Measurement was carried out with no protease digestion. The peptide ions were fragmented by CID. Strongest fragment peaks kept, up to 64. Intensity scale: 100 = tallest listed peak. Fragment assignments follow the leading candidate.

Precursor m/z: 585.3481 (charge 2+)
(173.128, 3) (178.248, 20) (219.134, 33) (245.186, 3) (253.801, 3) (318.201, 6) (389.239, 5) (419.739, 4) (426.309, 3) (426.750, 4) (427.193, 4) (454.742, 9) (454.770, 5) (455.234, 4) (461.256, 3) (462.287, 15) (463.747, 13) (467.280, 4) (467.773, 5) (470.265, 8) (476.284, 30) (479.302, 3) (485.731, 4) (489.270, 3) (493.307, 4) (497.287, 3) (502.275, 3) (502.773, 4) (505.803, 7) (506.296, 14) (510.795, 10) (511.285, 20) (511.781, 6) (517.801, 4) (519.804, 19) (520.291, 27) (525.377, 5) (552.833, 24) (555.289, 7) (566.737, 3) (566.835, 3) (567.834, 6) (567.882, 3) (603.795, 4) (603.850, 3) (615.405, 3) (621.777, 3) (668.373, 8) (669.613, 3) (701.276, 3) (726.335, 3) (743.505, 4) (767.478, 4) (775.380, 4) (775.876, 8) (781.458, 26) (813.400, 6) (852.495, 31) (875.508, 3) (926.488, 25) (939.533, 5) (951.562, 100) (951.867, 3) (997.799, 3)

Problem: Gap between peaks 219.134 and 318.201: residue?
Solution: Observed 99.067, residue mass 99.068, matched to valine (V).

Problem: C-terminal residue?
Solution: L/I, that is, leucine or isoleucine.

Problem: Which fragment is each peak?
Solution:
| m/z | ion |
|---|---|
| 219.134 | y2 +SL |
| 318.201 | y3 +V |
| 389.239 | y4 +A |
| 615.405 | y6 +LL |
| 743.505 | y7 +K |
| 493.307 | y9^2 +NQ |
| 427.193 | b4 |
| 555.289 | b5 +K |
| 668.373 | b6 +L |
| 781.458 | b7 +L |
| 852.495 | b8 +A |
| 426.750 | b8^2 |
| 951.562 | b9 +V |
| 476.284 | b9^2 |
| 519.804 | b10^2 +S |
| 467.280 | b9-H2O^2 |
| 467.773 | b9-NH3^2 |
| 510.795 | b10-H2O^2 |
| 511.285 | b10-NH3^2 |
| 426.309 | internal KLLA |

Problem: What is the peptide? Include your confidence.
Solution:
1. SPNQKLLAVSL 99%

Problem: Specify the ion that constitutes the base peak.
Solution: Peak at m/z 951.562, assigned b9: the first 9 residues (SPNQKLLAV), charge 1+.

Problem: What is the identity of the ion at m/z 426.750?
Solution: Assignment for m/z 426.750: b8^2, i.e. the first 8 residues (SPNQKLLA), charge 2+.

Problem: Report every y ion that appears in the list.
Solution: y2, y3, y4, y6, y7 and y9.

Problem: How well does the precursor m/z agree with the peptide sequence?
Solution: Referenced to the computed m/z of 585.3481, the error is +0.1 ppm.